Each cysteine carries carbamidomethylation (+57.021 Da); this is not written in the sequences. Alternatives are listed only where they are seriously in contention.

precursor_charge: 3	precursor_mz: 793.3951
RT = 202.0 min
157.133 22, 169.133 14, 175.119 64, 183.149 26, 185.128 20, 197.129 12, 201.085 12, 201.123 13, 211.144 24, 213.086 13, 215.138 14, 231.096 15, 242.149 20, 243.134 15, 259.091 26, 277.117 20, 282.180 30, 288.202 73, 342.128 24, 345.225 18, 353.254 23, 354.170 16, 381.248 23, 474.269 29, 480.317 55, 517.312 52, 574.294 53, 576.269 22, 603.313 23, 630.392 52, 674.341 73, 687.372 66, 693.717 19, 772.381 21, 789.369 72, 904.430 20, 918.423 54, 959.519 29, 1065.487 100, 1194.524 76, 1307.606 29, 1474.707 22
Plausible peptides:
  EEIFGPVLSVIEFEDAEEAVR (0.99)
PTMs: none
Monoisotopic mass: 2377.1689 Da
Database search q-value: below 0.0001
Order taken from the database: I3-G5, P6-V7, L8-V10, A19-V20
Labelled peaks: y(1) = 175.119 | y(3) = 345.225 | y(4) = 474.269 | y(5) = 603.313 | y(6) = 674.341 | y(7) = 789.369 | y(8) = 918.423 | y(9) = 1065.487 | y(10) = 1194.524 | y(11) = 1307.606 | b(2) = 259.091 | b(5) = 576.269 | b(7) = 772.381 | b(3)-H2O = 354.170 | a(2) = 231.096 | int PV-CO = 169.133 | int PV = 197.129 | int AE = 201.085 | int LS = 201.123 | int EI-CO = 215.138 | int EI = 243.134 | int EF = 277.117

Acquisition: The sample is from Pseudomonas aeruginosa PAO1. Conditions of this sample: material: cells; medium: M9 minimal medium; time: 16 h (mid-log phase). For digestion, trypsin was used. The peptides were measured on Q Exactive.